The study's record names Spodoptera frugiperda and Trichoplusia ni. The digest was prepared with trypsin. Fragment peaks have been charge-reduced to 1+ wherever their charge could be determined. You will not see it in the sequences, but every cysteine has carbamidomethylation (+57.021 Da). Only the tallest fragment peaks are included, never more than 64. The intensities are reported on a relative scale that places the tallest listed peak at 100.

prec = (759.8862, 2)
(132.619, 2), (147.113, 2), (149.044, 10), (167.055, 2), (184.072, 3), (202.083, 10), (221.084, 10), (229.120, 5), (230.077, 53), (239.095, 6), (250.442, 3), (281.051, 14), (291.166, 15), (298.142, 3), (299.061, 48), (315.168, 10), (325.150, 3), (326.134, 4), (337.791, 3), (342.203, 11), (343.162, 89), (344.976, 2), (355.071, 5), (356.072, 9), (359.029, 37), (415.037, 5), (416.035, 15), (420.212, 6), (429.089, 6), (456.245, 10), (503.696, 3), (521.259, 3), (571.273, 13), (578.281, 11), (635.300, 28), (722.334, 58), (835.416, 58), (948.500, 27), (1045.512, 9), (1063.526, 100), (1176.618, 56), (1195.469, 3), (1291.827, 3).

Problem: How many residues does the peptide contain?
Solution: A total of 15 residues.

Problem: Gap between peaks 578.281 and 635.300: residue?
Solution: Gap: 57.019 | Match: glycine (G) | Residue mass: 57.021

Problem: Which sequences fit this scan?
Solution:
#1 NDLIDILSGGTESGK 0.99

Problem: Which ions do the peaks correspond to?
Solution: y1 at 147.11 | a2 at 202.08 | internal-DL at 229.12 | b2 at 230.08 | y3 at 291.17 | a3 at 315.17 | b3-18 at 325.15 | b3-17 at 326.13 | internal-DLI at 342.20 | b3 at 343.16 | y4 at 420.21 | b4 at 456.25 | y5 at 521.26 | b5 at 571.27 | y6 at 578.28 | y7 at 635.30 | y8 at 722.33 | y9 at 835.42 | y10 at 948.50 | y11-18 at 1045.51 | y11 at 1063.53 | y12 at 1176.62